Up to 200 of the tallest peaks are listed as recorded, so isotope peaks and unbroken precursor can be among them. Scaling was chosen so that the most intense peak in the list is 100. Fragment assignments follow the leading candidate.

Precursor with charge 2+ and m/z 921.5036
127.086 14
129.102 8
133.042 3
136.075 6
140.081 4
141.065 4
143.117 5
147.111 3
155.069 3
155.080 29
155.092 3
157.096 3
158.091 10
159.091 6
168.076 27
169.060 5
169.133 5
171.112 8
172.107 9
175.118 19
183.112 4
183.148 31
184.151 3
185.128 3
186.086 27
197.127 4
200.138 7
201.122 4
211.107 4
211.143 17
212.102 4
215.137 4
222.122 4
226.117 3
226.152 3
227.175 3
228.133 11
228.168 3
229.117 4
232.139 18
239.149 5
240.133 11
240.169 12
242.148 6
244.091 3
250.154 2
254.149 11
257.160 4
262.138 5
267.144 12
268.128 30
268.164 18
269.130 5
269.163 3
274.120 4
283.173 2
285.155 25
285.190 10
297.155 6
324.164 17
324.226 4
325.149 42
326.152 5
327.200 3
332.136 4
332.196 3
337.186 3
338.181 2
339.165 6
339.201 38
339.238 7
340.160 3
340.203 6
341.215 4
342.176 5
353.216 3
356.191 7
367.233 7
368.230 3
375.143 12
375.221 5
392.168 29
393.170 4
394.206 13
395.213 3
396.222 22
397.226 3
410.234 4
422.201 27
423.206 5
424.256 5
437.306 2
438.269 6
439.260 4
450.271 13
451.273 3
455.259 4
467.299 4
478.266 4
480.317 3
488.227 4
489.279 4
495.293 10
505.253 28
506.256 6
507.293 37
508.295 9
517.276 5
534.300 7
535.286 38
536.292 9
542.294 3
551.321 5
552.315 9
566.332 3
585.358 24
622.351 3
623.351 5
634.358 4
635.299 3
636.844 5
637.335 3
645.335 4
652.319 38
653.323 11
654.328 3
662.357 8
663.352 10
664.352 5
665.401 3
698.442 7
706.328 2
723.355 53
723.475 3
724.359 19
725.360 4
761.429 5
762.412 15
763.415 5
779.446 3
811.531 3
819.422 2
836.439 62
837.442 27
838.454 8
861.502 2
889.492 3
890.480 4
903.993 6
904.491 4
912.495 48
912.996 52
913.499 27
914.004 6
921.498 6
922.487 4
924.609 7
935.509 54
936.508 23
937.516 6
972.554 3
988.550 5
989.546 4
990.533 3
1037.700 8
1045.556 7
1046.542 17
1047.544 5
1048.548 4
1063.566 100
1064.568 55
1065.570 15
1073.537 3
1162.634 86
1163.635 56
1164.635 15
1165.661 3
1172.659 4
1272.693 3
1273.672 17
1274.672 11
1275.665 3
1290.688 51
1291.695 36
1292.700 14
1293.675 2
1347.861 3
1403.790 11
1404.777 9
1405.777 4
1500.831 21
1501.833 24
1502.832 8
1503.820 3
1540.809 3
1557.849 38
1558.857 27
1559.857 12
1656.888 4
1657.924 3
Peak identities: 175.118 y1 | 232.139 y2 | 392.168 y3 | 505.253 y4 | 652.319 y5 | 723.355 y6 | 836.439 y7 | 935.509 y8 | 1063.566 y9 | 1162.634 y10 | 1290.688 y11 | 1500.831 y13 | 1557.849 y14 | 186.086 b2 | 285.155 b3 | 342.176 b4 | 552.315 b6 | 375.143 y3-NH3 | 488.227 y4-NH3 | 635.299 y5-NH3 | 706.328 y6-NH3 | 819.422 y7-NH3 | 1046.542 y9-NH3 | 1273.672 y11-NH3 | 637.335 y11-NH3 2+ | 1540.809 y14-NH3 | 168.076 b2-H2O | 169.060 b2-NH3 | 267.144 b3-H2O | 268.128 b3-NH3 | 324.164 b4-H2O | 325.149 b4-NH3 | 422.201 b5-NH3 | 534.300 b6-H2O | 535.286 b6-NH3 | 662.357 b7-H2O | 761.429 b8-H2O | 762.412 b8-NH3 | 889.492 b9-H2O | 988.550 b10-H2O | 158.091 a2 | 257.160 a3 | 912.495 prec-H2O 2+ | 921.498 prec 2+ | 127.086 internal GP-CO | 129.102 internal GV-CO | 155.080 internal GP | 157.096 internal GV | 183.148 internal PL-CO | 185.128 internal LA | 200.138 internal QV-CO | 211.143 internal PL | 228.133 internal QV | 242.148 internal LQ | 254.149 internal VGP | 268.164 internal GPL | 274.120 internal LC(cam) | 327.200 internal VQV | 332.196 internal LAF | 339.201 internal PLQ | 341.215 internal LQV | 356.191 internal QVQ | 367.233 internal VGPL | 396.222 internal GPLQ | 438.269 internal PLQV | 455.259 internal QVQV | 133.042 imm(C(cam)) | 184.151 internal PL-CO isotope | 269.130 b3-NH3 isotope | 326.152 b4-NH3 isotope | 340.203 internal PLQ isotope | 393.170 y3 isotope | 397.226 internal GPLQ isotope | 423.206 b5-NH3 isotope | 506.256 y4 isotope | 536.292 b6-NH3 isotope | 653.323 y5 isotope | 654.328 y5 2nd isotope | 724.359 y6 isotope | 725.360 y6 2nd isotope | 763.415 b8-NH3 isotope | 837.442 y7 isotope | 912.996 prec-H2O 2+ isotope | 913.499 prec-H2O 2+ 2nd isotope | 914.004 prec-H2O 2+ 3rd isotope | 936.508 y8 isotope | 937.516 y8 2nd isotope | 989.546 b10-H2O isotope | 1047.544 y9-NH3 isotope | 1048.548 y9-NH3 2nd isotope | 1064.568 y9 isotope | 1065.570 y9 2nd isotope | 1163.635 y10 isotope | 1164.635 y10 2nd isotope | 1274.672 y11-NH3 isotope | 1275.665 y11-NH3 2nd isotope | 1291.695 y11 isotope | 1292.700 y11 2nd isotope | 1501.833 y13 isotope | 1502.832 y13 2nd isotope | 1558.857 y14 isotope | 1559.857 y14 2nd isotope
Best match: QGVGPLQVQVLAFLC(cam)GR
Assignment confidence: very strong, 99%
Chemical formula: C82H136N24O22S | Theoretical neutral mass: 1840.9982 Da | Mass error: -3.0 ppm | Bond coverage: 14 of 16 | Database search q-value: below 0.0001 | Taxon: Nitrospira moscoviensis | Order not fixed by the main ion series: Q1-G2, P5-L6

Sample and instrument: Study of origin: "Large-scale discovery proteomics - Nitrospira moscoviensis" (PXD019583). Species sampled: Nitrospira moscoviensis. Conditions of this sample: run type: fraction series; strain: M-1; genome: NZ_CP011801.1; material: cells; medium: NOB mineral salts medium with nitrite; setting: membrane bioreactor, steady state; extract: soluble protein fraction, high pH reversed-phase fractionated; fraction: high pH fraction 8. Digest: trypsin. Source instrument: Q Exactive.